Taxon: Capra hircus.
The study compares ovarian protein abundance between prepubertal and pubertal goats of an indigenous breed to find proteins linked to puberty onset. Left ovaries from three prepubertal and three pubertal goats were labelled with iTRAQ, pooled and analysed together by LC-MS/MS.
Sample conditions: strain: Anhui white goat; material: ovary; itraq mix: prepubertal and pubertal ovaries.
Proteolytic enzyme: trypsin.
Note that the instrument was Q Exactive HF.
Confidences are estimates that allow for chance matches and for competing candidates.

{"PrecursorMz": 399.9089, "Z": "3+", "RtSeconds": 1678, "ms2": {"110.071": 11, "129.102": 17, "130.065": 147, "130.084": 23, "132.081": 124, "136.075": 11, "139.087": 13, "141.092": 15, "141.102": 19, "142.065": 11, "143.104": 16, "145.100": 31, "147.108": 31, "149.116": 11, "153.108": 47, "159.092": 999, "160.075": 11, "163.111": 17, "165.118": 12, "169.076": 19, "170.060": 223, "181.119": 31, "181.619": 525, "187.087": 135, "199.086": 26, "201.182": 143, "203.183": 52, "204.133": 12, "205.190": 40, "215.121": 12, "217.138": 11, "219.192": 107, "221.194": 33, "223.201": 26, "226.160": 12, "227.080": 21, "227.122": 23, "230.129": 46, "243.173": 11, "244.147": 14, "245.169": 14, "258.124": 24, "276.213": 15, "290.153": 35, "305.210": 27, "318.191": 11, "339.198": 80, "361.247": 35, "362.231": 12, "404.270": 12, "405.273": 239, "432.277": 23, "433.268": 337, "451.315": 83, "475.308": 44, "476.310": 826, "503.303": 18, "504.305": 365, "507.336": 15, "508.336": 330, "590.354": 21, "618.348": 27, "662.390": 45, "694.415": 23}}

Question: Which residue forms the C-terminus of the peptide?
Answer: K, that is, lysine.

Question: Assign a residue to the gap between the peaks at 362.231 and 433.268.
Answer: A residue mass of 71.037, that of alanine (A), matches the observed gap of 71.037.

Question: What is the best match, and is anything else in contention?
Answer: (itraq8)-GAAEGGK(itraq8)
Confidence: 0.85
Not ruled out: none of these, probability 0.15

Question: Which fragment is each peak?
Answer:
  226.160 y1 2+
  305.210 whole tag
  362.231 b1
  405.273 a2
  433.268 b2
  451.315 y1
  476.310 a3
  504.305 b3
  508.336 y2

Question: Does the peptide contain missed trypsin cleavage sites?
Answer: Missed sites: 0.

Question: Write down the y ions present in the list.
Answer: y1 and y2.

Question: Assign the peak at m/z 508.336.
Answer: m/z 508.336 is y2: the last 2 residues (GK), charge 1+.

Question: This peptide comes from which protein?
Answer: Uncharacterized protein (LOC106501902, A0A452E5Y2), residues 1150 to 1156.